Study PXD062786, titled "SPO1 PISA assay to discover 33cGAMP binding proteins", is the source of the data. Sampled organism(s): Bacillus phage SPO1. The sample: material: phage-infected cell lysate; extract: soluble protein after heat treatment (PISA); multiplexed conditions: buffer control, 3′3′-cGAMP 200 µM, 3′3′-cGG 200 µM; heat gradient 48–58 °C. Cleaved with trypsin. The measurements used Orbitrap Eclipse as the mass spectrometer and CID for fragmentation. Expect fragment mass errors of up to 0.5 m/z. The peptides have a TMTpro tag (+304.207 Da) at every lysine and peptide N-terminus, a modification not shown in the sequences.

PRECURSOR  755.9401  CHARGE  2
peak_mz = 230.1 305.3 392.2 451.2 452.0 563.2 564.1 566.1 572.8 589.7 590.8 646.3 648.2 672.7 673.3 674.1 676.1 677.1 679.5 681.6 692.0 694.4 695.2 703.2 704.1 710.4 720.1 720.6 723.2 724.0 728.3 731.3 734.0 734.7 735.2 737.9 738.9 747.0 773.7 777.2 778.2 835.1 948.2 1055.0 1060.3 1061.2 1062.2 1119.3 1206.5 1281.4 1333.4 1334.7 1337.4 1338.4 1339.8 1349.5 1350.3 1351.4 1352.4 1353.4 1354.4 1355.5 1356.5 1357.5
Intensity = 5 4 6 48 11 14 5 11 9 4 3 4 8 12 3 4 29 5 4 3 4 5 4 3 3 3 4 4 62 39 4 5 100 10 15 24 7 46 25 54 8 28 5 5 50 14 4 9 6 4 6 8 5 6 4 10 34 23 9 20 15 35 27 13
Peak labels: y1 +K 451.2, y2 +D 566.1, y4 +PA 734.0, y5 +T 835.1, y6 +L 948.2, y8 +GN 1119.3, b1 +S 392.2, b3 +GN 563.2, b4 +L 676.1, b5 +T 777.2, b8 +PAD 1060.3, a4 648.2, precursor-H2O++ 747.0, y1 isotope 452.0, b3 isotope 564.1, b4 isotope 677.1, b5 isotope 778.2, b8 isotope 1061.2
ID: SGNLTPADK
How sure: secure, 99%
Competing matches: none
Modifications: only the fixed ones | Theoretical neutral mass: 1509.8648 Da | Explained intensity: 47% | Observed mass: 1509.866 Da | Peptide ends: one end was not made by the enzyme | Residues whose order the peaks leave open: G2-N3, P6-A7